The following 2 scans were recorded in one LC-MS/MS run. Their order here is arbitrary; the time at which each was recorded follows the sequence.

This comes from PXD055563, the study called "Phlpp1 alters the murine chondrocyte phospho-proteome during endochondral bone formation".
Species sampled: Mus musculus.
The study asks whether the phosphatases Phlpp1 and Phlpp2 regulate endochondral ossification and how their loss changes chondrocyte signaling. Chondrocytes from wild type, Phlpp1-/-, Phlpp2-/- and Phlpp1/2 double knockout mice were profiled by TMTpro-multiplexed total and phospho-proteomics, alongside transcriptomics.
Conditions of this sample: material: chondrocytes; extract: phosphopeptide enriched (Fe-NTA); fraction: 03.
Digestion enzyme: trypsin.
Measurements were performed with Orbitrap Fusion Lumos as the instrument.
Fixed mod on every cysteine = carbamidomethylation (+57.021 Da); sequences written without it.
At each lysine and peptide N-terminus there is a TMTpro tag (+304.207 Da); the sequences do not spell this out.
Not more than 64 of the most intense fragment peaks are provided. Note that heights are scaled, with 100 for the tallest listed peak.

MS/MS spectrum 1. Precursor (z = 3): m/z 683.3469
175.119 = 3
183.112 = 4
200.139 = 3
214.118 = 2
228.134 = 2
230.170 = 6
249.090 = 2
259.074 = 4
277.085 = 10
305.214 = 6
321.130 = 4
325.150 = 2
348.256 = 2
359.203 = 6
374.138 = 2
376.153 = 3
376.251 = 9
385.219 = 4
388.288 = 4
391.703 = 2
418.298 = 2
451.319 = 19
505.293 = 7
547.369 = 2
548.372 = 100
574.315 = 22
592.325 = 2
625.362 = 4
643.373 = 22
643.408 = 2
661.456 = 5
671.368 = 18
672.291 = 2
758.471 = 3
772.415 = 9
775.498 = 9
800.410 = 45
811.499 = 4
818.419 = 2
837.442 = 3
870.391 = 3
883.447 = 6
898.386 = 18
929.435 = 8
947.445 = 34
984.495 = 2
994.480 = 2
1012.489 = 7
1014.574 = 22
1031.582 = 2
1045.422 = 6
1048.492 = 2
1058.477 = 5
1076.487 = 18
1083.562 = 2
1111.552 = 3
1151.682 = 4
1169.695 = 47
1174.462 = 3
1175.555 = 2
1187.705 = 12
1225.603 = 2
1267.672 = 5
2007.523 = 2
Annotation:
- 451.319: y1 +K
- 548.372: y2 +P
- 661.456: y3 +L
- 775.498: y4 +N
- 376.251: b1 +A
- 505.293: b2 +E
- 672.291: b3 +S[Phospho]
- 898.386: b5 +PE
- 1045.422: b6 +M[Oxidation]
- 1174.462: b7 +E
- 758.471: y4-17
- 574.315: b3-98
- 671.368: b4-98
- 800.410: b5-98
- 947.445: b6-98
- 1076.487: b7-98
- 1175.555: b8-98
- 348.256: a1
- 870.391: a5
- 200.139: NL-28 internal
- 214.118: VN internal
- 228.134: NL internal
- 249.090: EM[Oxidation]-28 internal
- 259.074: EM[Oxidation]-18 internal
- 277.085: EM[Oxidation] internal
- 374.138: PEM[Oxidation] internal
- 376.153: M[Oxidation]EV internal
- 305.214: intact tag
Putative IDs: {"AES[Phospho]PEM[Oxidation]EVNLPK": "almost certain"}
Elution time: 76.8 minutes

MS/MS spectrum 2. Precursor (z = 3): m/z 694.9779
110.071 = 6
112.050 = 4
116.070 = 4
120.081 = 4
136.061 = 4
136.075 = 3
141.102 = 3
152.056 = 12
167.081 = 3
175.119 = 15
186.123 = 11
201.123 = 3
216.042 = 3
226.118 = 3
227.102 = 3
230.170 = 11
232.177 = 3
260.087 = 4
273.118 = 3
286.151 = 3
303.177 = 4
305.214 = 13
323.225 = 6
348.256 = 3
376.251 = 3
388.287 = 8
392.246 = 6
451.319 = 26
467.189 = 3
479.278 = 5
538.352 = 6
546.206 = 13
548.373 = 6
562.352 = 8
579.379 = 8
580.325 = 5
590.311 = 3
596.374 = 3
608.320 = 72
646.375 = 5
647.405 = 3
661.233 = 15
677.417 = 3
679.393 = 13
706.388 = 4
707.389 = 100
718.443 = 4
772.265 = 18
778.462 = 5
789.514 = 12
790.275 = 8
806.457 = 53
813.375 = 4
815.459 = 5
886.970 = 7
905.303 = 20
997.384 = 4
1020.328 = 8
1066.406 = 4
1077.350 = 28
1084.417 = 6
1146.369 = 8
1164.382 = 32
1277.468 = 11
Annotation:
- 175.119: y1 +R
- 303.177: y2 +Q
- 546.206: y3 +Y[Phospho]
- 661.233: y4 +D
- 790.275: y5 +E
- 905.303: y6 +D
- 1020.328: y7 +D
- 1077.350: y8 +G
- 1164.382: y9 +S
- 1277.468: y10 +L
- 392.246: b1 +S
- 479.278: b2 +S
- 608.320: b3 +E
- 707.389: b4 +V
- 806.457: b5 +V
- 286.151: y2-17
- 772.265: y5-18
- 1146.369: y9-18
- 590.311: b3-18
- 580.325: a3
- 679.393: a4
- 778.462: a5
- 201.123: LS internal
- 260.087: SGD internal
- 136.075: imm. Y
- 216.042: imm. Y(ph)
- 305.214: intact tag
Putative IDs: {"SSEVVLSGDDEDY[Phospho]QR": "almost certain"}
Elution time: 60.4 minutes